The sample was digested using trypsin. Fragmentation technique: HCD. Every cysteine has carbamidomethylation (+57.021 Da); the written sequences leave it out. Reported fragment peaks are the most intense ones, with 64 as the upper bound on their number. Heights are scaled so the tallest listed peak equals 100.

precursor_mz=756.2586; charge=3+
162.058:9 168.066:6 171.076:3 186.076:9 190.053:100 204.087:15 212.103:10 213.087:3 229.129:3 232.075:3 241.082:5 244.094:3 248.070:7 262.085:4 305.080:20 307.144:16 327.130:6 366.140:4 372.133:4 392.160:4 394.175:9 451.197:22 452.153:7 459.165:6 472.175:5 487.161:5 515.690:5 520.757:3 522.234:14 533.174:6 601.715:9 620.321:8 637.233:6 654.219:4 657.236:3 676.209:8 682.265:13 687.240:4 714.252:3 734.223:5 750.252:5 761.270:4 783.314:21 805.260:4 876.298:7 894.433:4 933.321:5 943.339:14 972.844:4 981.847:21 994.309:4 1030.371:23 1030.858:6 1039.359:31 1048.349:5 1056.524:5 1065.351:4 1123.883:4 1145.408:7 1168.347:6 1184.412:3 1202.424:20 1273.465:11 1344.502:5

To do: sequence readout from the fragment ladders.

Neutral precursor mass: 2265.754 Da, from m/z 756.2586 at charge 3+.

y series, read from the C-terminus, beginning at water plus a proton (19.018):
y2 307.144: +288.126 = a gap that may be C(+57.02) + K (this step gives no order)
y3 394.175: +87.031 = S
y4 451.197: +57.022 = G
y5 522.234: +71.037 = A
y6 682.265: +160.031 = C(+57.02)
y7 783.314: +101.049 = T
y8 943.339: +160.025 = C(+57.02)
y9 1030.371: +87.032 = S
y10 1145.408: +115.037 = D
y11 1202.424: +57.016 = G
y12 1273.465: +71.041 = A
y13 1344.502: +71.037 = A
What remains between the final y ion and the whole peptide (MH+)? 922.26 = a gap, not read here

b series, N-terminal residue first, counted from a proton (1.007):
b1 190.053: +189.046 = M(+15.99) with the terminal +42.01
b2 305.080: +115.027 = D
b 676.209: +371.129 = a gap, not read here
b 994.309: +318.100 = a gap, not read here
b 1065.351: +71.042 = A

Across the two ladders, b 676.209 to the complement of y 1344.502: 247.06 = a gap that may be C(+57.02) + S (this step gives no order)

From these steps alone: [Acetyl]-M[Oxidation]D{371.129}{247.06}AAGDSCTCAGS{288.126}.

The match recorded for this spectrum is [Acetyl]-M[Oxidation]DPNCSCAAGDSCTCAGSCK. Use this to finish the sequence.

PNC[Carbamidomethyl] accounts for the 371.129 gap (calc. 371.126).
SC[Carbamidomethyl] accounts for the 247.06 gap (calc. 247.063).
C[Carbamidomethyl]K accounts for the 288.126 gap (calc. 288.126).
Total: 2265.752 Da calculated, 2265.754 Da from the precursor.

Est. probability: 99%
Annotation:
  307.144 y2
  394.175 y3
  451.197 y4
  522.234 y5
  682.265 y6
  783.314 y7
  392.160 y7 2+
  943.339 y8
  472.175 y8 2+
  1030.371 y9
  515.690 y9 2+
  1145.408 y10
  1202.424 y11
  601.715 y11 2+
  1273.465 y12
  637.233 y12 2+
  1344.502 y13
  876.298 y16 2+
  933.321 y17 2+
  981.847 y18 2+
  1039.359 y19 2+
  190.053 b1
  305.080 b2
  676.209 b5
  994.309 b8
  1065.351 b9
  1184.412 y11-H2O
  972.844 y18-H2O 2+
  241.082 b2-CH4SO
  162.058 a1
  750.252 parent-H2O 3+
  212.103 int. PN
  213.087 int. DP
  232.075 int. CA
  244.094 int. AGD
  248.070 int. CS
  262.085 int. CT
  327.130 int. DPN
  372.133 int. PNC
  459.165 int. PNCS
  487.161 int. DPNC